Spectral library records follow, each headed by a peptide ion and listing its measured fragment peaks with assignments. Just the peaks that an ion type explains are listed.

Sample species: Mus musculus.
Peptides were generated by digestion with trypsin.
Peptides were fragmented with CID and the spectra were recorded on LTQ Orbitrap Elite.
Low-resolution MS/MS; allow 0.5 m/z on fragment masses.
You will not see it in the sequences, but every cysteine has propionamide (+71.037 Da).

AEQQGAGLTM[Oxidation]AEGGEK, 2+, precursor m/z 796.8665
301.4|9 (a(3))
390.3|75 (y(4))
519.4|49 (y(5))
531.5|19 (y(11)-H2O^2)
585.4|22 (b(6))
586.3|7 (b(6) isotope)
633.0|29 (y(13)^2)
737.7|37 (y(7))
755.5|28 (b(8))
838.4|100 (y(8))
839.5|49 (y(8) isotope)
1008.5|84 (y(10))
1079.8|69 (y(11))
1136.6|12 (y(12))
Posterior probability: 99%